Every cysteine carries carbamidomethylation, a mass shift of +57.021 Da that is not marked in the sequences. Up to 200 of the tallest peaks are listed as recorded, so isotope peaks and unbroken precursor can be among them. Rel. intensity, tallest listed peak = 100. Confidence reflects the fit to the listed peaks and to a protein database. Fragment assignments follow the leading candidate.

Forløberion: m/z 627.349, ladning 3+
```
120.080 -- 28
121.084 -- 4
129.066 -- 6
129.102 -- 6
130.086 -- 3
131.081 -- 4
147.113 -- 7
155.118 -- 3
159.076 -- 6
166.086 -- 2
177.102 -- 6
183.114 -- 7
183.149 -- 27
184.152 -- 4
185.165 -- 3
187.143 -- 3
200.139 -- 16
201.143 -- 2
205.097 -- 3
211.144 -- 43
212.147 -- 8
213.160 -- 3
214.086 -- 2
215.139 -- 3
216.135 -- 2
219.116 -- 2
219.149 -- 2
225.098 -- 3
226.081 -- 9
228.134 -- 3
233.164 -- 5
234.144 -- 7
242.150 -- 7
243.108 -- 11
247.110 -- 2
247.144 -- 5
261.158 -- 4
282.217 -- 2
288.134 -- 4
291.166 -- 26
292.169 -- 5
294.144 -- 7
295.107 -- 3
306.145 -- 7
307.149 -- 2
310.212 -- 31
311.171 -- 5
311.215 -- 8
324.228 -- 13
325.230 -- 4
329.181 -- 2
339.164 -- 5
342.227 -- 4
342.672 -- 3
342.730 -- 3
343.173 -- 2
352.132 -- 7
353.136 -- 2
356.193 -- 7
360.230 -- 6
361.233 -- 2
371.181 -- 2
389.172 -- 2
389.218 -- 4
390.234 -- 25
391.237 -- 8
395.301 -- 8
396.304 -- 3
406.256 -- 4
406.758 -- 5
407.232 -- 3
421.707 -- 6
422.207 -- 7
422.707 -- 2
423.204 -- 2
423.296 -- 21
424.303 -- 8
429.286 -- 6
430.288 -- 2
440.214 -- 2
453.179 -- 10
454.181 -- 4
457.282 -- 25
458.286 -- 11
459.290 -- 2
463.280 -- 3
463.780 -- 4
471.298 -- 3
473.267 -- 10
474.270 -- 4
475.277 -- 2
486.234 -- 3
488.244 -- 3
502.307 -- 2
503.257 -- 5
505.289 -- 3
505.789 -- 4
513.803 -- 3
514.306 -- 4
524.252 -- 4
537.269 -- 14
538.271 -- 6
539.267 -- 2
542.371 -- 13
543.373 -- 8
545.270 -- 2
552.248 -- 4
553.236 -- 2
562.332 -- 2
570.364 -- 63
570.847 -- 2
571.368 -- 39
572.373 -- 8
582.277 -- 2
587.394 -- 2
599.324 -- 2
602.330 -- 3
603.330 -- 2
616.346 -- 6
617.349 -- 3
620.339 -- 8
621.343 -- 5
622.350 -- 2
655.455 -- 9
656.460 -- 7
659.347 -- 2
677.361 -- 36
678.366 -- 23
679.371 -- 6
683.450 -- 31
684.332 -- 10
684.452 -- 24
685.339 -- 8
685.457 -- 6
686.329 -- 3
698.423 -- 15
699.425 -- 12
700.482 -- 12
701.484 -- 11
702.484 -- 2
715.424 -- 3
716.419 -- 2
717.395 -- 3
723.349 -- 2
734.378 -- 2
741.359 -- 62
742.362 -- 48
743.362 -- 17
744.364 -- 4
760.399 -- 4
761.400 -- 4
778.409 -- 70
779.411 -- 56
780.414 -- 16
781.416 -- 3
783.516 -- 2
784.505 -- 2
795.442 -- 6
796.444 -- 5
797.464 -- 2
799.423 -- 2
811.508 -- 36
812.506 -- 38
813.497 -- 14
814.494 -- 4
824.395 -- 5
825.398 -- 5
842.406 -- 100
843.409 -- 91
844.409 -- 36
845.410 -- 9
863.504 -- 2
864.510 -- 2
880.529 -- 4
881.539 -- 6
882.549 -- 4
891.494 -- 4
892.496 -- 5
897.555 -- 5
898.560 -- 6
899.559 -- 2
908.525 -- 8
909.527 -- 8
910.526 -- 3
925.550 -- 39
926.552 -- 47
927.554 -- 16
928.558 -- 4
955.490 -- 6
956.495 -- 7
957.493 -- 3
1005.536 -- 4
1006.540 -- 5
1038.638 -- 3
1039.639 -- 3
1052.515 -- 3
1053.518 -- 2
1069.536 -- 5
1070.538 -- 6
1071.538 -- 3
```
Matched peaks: 147.113 (y1), 234.144 (y2), 291.166 (y3), 390.234 (y4), 537.269 (y5), 684.332 (y6), 342.672 (y6 2+), 741.359 (y7), 371.181 (y7 2+), 842.406 (y8), 421.707 (y8 2+), 955.490 (y9), 1069.536 (y10), 211.144 (b2), 324.228 (b3), 423.296 (b4), 570.364 (b5), 683.450 (b6), 811.508 (b7), 925.550 (b8), 1038.638 (b9), 129.102 (y1-H2O), 130.086 (y1-NH3), 216.135 (y2-H2O), 620.339 (y6-CH4SO), 677.361 (y7-CH4SO), 723.349 (y7-H2O), 778.409 (y8-CH4SO), 824.395 (y8-H2O), 891.494 (y9-CH4SO), 1005.536 (y10-CH4SO), 1052.515 (y10-NH3), 908.525 (b8-NH3), 183.149 (a2), 395.301 (a4), 542.371 (a5), 655.455 (a6), 783.516 (a7), 897.555 (a8), 131.081 (internal-TG-CO), 159.076 (internal-TG), 177.102 (internal-GF-CO), 185.165 (internal-LV-CO), 187.143 (internal-IT-CO), 200.139 (internal-NI-CO), 205.097 (internal-GF), 213.160 (internal-LV), 215.139 (internal-IT), 219.116 (internal-M[Oxidation]V-CO), 219.149 (internal-VF-CO), 228.134 (internal-NI), 233.164 (internal-FL-CO), 242.150 (internal-LQ), 243.108 (internal-QN), 247.110 (internal-M[Oxidation]V), 247.144 (internal-VF), 261.158 (internal-FL), 288.134 (internal-TGF-H2O), 306.145 (internal-TGF), 310.212 (internal-PLV), 311.171 (internal-NIT-H2O), 329.181 (internal-NIT), 352.132 (internal-GFM[Oxidation]), 356.193 (internal-LQN), 360.230 (internal-LVF), 389.218 (internal-FLQ), 453.179 (internal-TGFM[Oxidation]), 457.282 (internal-PLVF), 698.423 (internal-PLVFLQ), 120.080 (imm. F), 121.084 (imm. F isotope), 184.152 (a2 isotope), 201.143 (internal-NI-CO isotope), 212.147 (b2 isotope), 292.169 (y3 isotope), 307.149 (internal-TGF isotope), 311.215 (internal-PLV isotope), 325.230 (b3 isotope), 343.173 (y6 2+ isotope), 353.136 (internal-GFM[Oxidation] isotope), 361.233 (internal-LVF isotope), 391.237 (y4 isotope), 396.304 (a4 isotope), 424.303 (b4 isotope), 454.181 (internal-TGFM[Oxidation] isotope), 458.286 (internal-PLVF isotope), 459.290 (internal-PLVF 2nd isotope), 538.271 (y5 isotope), 543.373 (a5 isotope), 571.368 (b5 isotope), 572.373 (b5 2nd isotope), 621.343 (y6-CH4SO isotope), 622.350 (y6-CH4SO 2nd isotope), 656.460 (a6 isotope), 678.366 (y7-CH4SO isotope), 679.371 (y7-CH4SO 2nd isotope), 684.452 (b6 isotope), 685.339 (y6 isotope), 685.457 (b6 2nd isotope), 699.425 (internal-PLVFLQ isotope), 742.362 (y7 isotope), 743.362 (y7 2nd isotope), 744.364 (y7 3rd isotope), 779.411 (y8-CH4SO isotope), 780.414 (y8-CH4SO 2nd isotope), 781.416 (y8-CH4SO 3rd isotope), 825.398 (y8-H2O isotope), 843.409 (y8 isotope), 844.409 (y8 2nd isotope), 845.410 (y8 3rd isotope), 892.496 (y9-CH4SO isotope), 909.527 (b8-NH3 isotope), 910.526 (b8-NH3 2nd isotope), 956.495 (y9 isotope), 957.493 (y9 2nd isotope), 1039.639 (b9 isotope), 1053.518 (y10-NH3 isotope), 1070.538 (y10 isotope), 1071.538 (y10 2nd isotope)
Peptide candidates:
- IPLVFLQNITGFM[Oxidation]VGSK, secure
Modified residues: oxidation on M13
Calculated mass: 1879.0277 Da
Share of listed intensity explained: 79%
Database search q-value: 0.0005
Measured neutral mass: 1879.025 Da
Order taken from the database: I1-P2

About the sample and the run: Species listed for the study: Legionella pneumophila subsp. pneumophila and Legionella pneumophila subsp. pneumophila str. Philadelphia 1. Sample conditions: strain: Philadelphia 1 (ATCC 33152); extract: StrepXT affinity purification, SDS-PAGE gel band. Cleavage enzyme: trypsin. Instrument for these spectra: Orbitrap Exploris 240.